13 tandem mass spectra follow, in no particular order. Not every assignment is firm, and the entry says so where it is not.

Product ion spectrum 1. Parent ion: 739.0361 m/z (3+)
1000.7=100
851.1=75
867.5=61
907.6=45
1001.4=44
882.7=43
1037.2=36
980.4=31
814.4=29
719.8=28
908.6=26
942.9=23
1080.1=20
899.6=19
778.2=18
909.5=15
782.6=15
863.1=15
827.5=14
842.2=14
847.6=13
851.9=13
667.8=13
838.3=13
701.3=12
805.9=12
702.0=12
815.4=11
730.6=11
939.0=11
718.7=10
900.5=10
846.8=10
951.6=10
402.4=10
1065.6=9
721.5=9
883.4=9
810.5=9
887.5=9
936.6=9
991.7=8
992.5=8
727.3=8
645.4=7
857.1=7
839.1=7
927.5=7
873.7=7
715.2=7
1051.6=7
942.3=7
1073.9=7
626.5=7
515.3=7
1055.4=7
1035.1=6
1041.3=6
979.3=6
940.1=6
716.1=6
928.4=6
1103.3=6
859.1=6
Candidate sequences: {"SQWIN(deam)SDKLTNIYEDFIK": 0.70, "SQWINSDKLTN(deam)IYEDFIK": 0.20}
The doubt is over which residue is modified.
Peak annotations, taking the likeliest candidate:
515.3  b4
701.3  b12²⁺
814.4  y6
815.4  y6 M+1
847.6  b14²⁺
851.1  y14²⁺
907.6  y15²⁺
927.5  y7
1000.7  y16²⁺
1035.1  b17²⁺

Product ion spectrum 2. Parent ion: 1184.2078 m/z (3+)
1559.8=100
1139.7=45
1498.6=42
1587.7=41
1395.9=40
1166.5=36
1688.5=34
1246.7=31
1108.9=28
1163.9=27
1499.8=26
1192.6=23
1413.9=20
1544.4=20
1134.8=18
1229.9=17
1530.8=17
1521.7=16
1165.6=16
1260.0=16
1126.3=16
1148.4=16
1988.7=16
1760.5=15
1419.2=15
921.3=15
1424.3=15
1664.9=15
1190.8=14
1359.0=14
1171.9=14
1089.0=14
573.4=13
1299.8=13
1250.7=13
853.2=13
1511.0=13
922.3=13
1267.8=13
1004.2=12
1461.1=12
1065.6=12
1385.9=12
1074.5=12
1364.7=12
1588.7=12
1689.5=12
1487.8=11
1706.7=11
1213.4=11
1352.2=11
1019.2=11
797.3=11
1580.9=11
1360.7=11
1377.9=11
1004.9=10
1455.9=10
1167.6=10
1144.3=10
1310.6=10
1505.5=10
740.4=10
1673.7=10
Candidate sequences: {"ATGAAYLTSLTN(deam)MEGEETFESSSVGDAAEVVQER": 0.25, "ATGAAYLTSLTNMEGEETFESSSVGDAAEVVQER with an M+1 precursor": 0.20, "ATGAAYLTSLTNMEGEETFESSSVGDAAEVVQ(deam)ER": 0.05, "none of these": 0.50}
Deamidation and a 13C precursor both add about 1 Da.
Peak annotations, taking the likeliest candidate:
921.3  b18²⁺
1165.6  b12
1352.2  b27-H2O²⁺
1461.1  b29²⁺
1511.0  b30²⁺
1559.8  b31²⁺
1688.5  b33²⁺
1988.7  b19

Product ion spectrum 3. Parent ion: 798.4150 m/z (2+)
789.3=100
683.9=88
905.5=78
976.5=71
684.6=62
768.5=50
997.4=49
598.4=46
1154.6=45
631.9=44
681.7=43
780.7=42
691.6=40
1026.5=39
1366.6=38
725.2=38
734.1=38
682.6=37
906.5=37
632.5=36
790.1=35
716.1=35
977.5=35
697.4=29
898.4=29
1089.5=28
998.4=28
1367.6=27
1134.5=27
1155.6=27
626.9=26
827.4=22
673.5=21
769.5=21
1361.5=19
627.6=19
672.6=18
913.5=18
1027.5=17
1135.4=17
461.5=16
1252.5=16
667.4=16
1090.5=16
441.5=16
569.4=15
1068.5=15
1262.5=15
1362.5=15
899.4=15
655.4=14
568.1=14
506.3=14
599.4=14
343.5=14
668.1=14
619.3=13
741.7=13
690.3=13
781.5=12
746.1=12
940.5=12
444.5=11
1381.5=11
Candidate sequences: {"NVEYLAHAVHQVSK with an M+1 precursor": 0.90}
Peak annotations:
506.3  b4
598.4  y5
599.4  y5 M+1
619.3  b5
626.9  y11²⁺
631.9  b11²⁺
690.3  b6
691.6  y12²⁺
697.4  y6
768.5  y7
769.5  y7 M+1
827.4  b7
898.4  b8
899.4  b8 M+1
905.5  y8
906.5  y8 M+1
976.5  y9
977.5  y9 M+1
997.4  b9
998.4  b9 M+1
1089.5  y10
1090.5  y10 M+1
1134.5  b10
1135.4  b10 M+1
1252.5  y11
1262.5  b11

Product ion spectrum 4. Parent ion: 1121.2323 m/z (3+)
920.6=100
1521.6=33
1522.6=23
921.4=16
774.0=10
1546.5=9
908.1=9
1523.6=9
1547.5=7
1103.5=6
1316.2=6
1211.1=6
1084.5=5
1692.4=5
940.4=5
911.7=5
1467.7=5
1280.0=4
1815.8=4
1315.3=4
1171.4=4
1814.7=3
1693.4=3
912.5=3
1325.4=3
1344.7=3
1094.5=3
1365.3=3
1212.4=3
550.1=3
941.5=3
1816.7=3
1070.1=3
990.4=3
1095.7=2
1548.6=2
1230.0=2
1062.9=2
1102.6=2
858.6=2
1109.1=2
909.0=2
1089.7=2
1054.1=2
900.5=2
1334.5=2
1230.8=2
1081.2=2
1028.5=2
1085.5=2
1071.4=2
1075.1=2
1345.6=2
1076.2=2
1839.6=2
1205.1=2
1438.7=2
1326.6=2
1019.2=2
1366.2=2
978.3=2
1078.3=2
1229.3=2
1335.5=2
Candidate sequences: {"AGADIGFVATGDHLPVPPVPDYSGSPAVNQNGIK with an M+1 precursor": 0.90, "AGADIGFVATGDHLPVPPVPDYSGSPAVNQN(deam)GIK": 0.10}
Deamidation and a 13C precursor both add about 1 Da.
Peak annotations, taking the likeliest candidate:
774.0  y15²⁺
908.1  b19²⁺
920.6  y18²⁺
940.4  y9
941.5  y9 M+1
1084.5  y11
1085.5  y11 M+1
1171.4  y12
1211.1  b25²⁺
1212.4  b13
1230.0  y24²⁺
1280.0  y25²⁺
1325.4  b14
1326.6  b14 M+1
1334.5  y13
1335.5  y13 M+1
1344.7  b28²⁺
1365.3  y27²⁺
1521.6  b16
1546.5  y15
1547.5  y15 M+1
1814.7  b19
1815.8  b19 M+1

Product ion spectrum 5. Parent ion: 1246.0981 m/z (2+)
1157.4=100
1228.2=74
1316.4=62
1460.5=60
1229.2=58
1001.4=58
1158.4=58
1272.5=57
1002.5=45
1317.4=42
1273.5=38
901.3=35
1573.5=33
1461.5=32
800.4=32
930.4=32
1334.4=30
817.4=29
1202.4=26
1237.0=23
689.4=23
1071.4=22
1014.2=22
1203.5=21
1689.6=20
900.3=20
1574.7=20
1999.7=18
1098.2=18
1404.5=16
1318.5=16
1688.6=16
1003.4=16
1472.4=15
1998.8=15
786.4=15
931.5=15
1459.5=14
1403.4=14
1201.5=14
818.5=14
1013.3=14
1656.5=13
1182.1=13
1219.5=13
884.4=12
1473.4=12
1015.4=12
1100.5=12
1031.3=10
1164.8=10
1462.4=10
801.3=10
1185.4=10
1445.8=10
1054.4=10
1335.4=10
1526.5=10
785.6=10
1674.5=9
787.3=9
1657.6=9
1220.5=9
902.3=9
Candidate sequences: {"QPAYTNQDLGMN(deam)GVAIQNVDVDK": 0.99}
Mass error: +4.8 ppm
Peak annotations:
817.4  y7
818.5  y7 M+1
900.3  b8-H2O
901.3  b8-NH3
902.3  b8-NH3 M+1
930.4  y8
931.5  y8 M+1
1001.4  y9
1002.5  y9 M+1
1013.3  b9-H2O
1014.2  b9-NH3
1015.4  b9-NH3 M+1
1031.3  b9
1071.4  b10-NH3
1098.2  y20²⁺
1100.5  y10
1157.4  y11
1158.4  y11 M+1
1182.1  y22²⁺
1201.5  b11-H2O
1202.4  b11-NH3
1203.5  b11-NH3 M+1
1219.5  b11
1220.5  b11 M+1
1237.0  precursor-H2O²⁺
1272.5  y12
1273.5  y12 M+1
1316.4  b12-H2O
1317.4  b12-H2O M+1
1334.4  b12
1335.4  b12 M+1
1403.4  y13
1460.5  y14
1461.5  y14 M+1
1472.4  b14-H2O
1473.4  b14-H2O M+1
1573.5  y15
1574.7  y15 M+1
1656.5  b16-H2O
1688.6  y16
1998.8  b19-NH3
1999.7  b19-NH3 M+1

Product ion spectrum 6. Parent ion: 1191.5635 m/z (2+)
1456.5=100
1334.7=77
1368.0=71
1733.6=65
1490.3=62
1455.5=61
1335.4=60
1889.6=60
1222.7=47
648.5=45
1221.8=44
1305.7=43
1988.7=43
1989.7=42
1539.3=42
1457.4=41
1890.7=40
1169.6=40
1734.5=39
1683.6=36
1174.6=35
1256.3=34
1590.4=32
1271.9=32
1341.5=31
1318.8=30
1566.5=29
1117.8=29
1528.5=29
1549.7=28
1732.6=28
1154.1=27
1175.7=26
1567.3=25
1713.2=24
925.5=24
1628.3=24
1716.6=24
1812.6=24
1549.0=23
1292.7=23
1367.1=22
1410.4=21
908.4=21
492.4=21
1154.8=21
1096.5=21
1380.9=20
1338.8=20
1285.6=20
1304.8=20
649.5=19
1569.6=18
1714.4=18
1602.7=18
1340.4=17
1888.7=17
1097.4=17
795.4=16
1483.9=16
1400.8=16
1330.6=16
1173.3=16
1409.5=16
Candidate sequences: {"VLNELENIDDEC(triox)DAIGVVFVK": 0.35, "none of these": 0.65}
Peak annotations:
908.4  b8-NH3
925.5  b8
1457.4  y13
1716.6  b15-H2O

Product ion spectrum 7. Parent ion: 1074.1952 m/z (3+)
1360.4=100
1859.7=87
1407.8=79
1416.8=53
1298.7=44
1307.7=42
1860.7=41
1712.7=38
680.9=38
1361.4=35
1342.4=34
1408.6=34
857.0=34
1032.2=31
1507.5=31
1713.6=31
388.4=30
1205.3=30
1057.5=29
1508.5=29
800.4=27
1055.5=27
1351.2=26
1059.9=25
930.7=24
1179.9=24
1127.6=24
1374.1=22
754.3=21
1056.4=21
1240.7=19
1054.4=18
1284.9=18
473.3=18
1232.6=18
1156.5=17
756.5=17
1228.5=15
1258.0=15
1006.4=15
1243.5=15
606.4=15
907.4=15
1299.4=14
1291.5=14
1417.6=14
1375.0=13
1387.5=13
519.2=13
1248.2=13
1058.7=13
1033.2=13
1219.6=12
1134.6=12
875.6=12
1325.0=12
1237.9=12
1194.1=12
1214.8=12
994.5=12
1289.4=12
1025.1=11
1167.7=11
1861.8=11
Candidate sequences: {"VM(ox)ILPSVTDEQIQELFPEGAVDSVSMPSGK with an M+1 precursor": 0.90}
Peak annotations:
680.9  y14²⁺
754.3  y15²⁺
800.4  b14²⁺
857.0  b15²⁺
875.6  y17²⁺
1006.4  y10
1059.9  y20²⁺
1214.8  b22²⁺
1232.6  y23²⁺
1258.0  b23²⁺
1298.7  b24-H2O²⁺
1307.7  b24²⁺
1342.4  b12
1351.2  b25²⁺
1360.4  y14
1361.4  y14 M+1
1374.1  y26²⁺
1407.8  b26-H2O²⁺
1416.8  b26²⁺
1507.5  y15
1712.7  b15
1713.6  b15 M+1
1859.7  b16
1860.7  b16 M+1

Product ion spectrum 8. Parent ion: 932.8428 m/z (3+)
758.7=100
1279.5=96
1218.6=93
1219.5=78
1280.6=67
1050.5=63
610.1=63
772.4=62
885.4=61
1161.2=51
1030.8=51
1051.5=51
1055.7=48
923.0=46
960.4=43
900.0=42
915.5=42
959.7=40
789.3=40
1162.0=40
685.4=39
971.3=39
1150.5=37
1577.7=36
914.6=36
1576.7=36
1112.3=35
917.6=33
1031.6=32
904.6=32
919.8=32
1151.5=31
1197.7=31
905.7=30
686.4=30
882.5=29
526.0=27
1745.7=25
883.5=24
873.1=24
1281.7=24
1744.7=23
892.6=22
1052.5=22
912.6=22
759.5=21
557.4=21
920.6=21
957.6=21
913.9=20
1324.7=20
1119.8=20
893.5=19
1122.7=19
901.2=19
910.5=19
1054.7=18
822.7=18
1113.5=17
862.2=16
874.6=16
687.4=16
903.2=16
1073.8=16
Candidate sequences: {"VPVFEIPPTAVEPEAPAPAPVEPAEIK with an M+2 precursor": 0.90}
Peak annotations:
557.4  y5
685.4  b6
758.7  y15²⁺
789.3  b15²⁺
822.7  y16²⁺
873.1  b17²⁺
882.5  y8
912.6  b18-H2O²⁺
1050.5  y10
1055.7  y21²⁺
1112.3  y22²⁺
1119.8  b22²⁺
1150.5  b11
1151.5  b11 M+1
1218.6  y12
1219.5  y12 M+1
1279.5  b12
1280.6  b12 M+1
1324.7  b26²⁺
1576.7  b15
1577.7  b15 M+1
1744.7  b17
1745.7  b17 M+1

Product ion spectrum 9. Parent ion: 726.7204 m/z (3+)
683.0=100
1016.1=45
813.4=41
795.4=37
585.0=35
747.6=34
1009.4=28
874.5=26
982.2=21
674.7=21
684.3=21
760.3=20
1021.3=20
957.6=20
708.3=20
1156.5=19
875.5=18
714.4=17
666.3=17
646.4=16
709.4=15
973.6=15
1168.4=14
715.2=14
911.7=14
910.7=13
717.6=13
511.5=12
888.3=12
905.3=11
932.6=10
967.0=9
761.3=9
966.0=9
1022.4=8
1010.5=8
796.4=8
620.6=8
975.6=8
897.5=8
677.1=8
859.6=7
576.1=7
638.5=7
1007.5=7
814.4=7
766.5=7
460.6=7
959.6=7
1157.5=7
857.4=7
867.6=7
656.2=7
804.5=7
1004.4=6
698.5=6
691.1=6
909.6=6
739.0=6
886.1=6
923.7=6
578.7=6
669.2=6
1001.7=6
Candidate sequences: {"LTVADALEPVFFNNGETIVK with an M+1 precursor": 0.85, "none of these": 0.15}
Peak annotations:
578.7  b11²⁺
585.0  y10²⁺
646.4  y6
666.3  b7-H2O
683.0  y12²⁺
684.3  b7
747.6  y13²⁺
760.3  y7
761.3  y7 M+1
766.5  b14²⁺
795.4  b15²⁺ or b8-H2O
813.4  b8
814.4  b8 M+1
857.4  y8-NH3
859.6  b16²⁺
874.5  y8
875.5  y8 M+1
932.6  y17²⁺
957.6  b18-H2O²⁺
982.2  y18²⁺
1004.4  y9-NH3
1009.4  b10
1010.5  b10 M+1
1016.1  b19²⁺
1021.3  y9
1022.4  y9 M+1
1156.5  b11
1157.5  b11 M+1
1168.4  y10

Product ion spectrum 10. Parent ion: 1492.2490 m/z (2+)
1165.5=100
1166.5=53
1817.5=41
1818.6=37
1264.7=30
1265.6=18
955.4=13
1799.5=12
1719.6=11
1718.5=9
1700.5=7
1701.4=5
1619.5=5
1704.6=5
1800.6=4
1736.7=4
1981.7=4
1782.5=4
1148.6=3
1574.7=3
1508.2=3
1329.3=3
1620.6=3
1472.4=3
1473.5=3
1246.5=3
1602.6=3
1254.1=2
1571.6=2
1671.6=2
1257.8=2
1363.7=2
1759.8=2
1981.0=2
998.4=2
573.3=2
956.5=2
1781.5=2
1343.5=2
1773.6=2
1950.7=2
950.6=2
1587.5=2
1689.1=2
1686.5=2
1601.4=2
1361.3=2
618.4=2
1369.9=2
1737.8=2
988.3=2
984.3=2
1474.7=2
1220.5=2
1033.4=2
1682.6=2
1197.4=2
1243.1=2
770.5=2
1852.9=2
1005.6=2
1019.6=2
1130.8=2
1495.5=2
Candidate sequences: {"TMIEDLGLEEDDEEVVPLPNVNSAILK with an M+1 precursor": 0.90}
Peak annotations:
955.4  y9
956.5  y9 M+1
984.3  b9-H2O
1148.6  y11-NH3
1165.5  y11
1166.5  y11 M+1
1264.7  y12
1265.6  y12 M+1
1343.5  b12-H2O
1363.7  y13
1472.4  b13-H2O
1473.5  b13-H2O M+1
1619.5  b14
1620.6  b14 M+1
1700.5  b15-H2O
1701.4  b15-H2O M+1
1718.5  b15
1719.6  y16-NH3
1736.7  y16
1737.8  y16 M+1
1799.5  b16-H2O
1817.5  b16
1818.6  b16 M+1
1981.0  y18

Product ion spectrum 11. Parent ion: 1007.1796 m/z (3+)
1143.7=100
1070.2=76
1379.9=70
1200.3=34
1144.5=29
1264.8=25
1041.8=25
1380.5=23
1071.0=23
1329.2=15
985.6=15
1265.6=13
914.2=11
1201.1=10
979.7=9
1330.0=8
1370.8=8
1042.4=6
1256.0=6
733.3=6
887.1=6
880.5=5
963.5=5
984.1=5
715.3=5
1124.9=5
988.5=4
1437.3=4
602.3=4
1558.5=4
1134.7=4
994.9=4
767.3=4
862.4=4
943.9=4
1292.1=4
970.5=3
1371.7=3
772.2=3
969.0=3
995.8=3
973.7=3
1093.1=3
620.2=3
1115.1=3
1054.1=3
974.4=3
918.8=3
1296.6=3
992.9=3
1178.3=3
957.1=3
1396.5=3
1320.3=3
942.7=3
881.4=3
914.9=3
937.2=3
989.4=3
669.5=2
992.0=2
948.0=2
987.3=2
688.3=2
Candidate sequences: {"IM(ox)TEEIFGPVLTIYVYEDKDLDSALK with an M+1 precursor": 0.90}
Peak annotations:
602.3  b5-H2O
620.2  b5
715.3  b6-H2O
733.3  b6
880.5  b7
881.4  b7 M+1
887.1  y15²⁺
914.2  y24-H2O³⁺
1041.8  y18²⁺
1070.2  y19²⁺
1143.7  y20²⁺
1200.3  y21²⁺
1264.8  y22²⁺
1296.6  y11
1329.2  y23²⁺
1370.8  y24-H2O²⁺
1379.9  y24²⁺
1380.5  b24²⁺

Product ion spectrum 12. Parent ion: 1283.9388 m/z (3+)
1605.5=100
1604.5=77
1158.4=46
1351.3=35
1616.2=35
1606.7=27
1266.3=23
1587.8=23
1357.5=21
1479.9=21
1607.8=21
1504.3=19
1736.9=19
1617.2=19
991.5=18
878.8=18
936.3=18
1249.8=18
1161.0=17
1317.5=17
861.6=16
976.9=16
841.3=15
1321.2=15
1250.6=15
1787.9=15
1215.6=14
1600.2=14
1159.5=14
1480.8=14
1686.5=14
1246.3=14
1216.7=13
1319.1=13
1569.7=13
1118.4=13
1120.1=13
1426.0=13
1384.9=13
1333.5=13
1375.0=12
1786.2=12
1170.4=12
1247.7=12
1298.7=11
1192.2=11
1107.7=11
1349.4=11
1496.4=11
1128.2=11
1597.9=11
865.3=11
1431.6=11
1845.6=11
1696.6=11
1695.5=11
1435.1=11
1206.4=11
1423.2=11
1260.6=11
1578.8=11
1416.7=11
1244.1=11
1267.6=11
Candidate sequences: {"LYVGNAGTNFTDKDLVEMFKPYGETSEPFYSAEK with an M+2 precursor": 0.75, "LYVGNAGTN(deam)FTDKDLVEMFKPYGETSEPFYSAEK with an M+1 precursor": 0.15}
Deamidation and a 13C precursor both add about 1 Da.
Peak annotations, taking the likeliest candidate:
841.3  y7
1120.1  y19²⁺
1158.4  y10
1159.5  y10 M+1
1479.9  y25²⁺
1496.4  b14
1504.3  b27²⁺
1604.5  y14
1616.2  y28²⁺
1736.9  y31²⁺
1786.2  y32²⁺

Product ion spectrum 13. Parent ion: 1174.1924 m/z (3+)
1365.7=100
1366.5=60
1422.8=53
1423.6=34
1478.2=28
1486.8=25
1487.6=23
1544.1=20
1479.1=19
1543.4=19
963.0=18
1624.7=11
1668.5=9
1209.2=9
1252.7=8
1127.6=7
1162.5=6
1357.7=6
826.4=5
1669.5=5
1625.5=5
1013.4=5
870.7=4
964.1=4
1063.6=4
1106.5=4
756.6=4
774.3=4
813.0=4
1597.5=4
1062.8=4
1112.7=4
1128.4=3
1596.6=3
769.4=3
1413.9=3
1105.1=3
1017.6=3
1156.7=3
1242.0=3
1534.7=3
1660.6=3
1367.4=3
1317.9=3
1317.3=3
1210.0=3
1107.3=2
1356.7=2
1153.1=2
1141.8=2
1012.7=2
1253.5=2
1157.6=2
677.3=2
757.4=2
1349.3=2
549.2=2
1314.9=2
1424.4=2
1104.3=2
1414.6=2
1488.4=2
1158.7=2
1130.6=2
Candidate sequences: {"KMLDWNPESYETVGQDIGEIEQEGPC(mmts)YGKR with an M+3 precursor": 0.65, "KMLDWN(deam)PESYETVGQDIGEIEQEGPC(mmts)YGKR with an M+2 precursor": 0.35}
Deamidation and a 13C precursor both add about 1 Da.
Peak annotations, taking the likeliest candidate:
769.4  y6
813.0  y14²⁺
826.4  y7
963.0  y17²⁺
1012.7  y18²⁺
1127.6  y20²⁺
1209.2  y21²⁺ or b21-H2O²⁺
1252.7  y22²⁺
1317.3  y23²⁺
1365.7  y24²⁺
1422.8  y25²⁺
1624.7  y14

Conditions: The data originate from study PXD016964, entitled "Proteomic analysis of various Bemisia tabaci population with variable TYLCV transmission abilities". The sample was sourced from Bemisia tabaci. Experimental condition: material: whole adult insects; medium: cotton seedlings. Cleavage enzyme: trypsin. The instrument used was LTQ Orbitrap Velos. Fragment masses are of low resolution, good to about 0.5 m/z.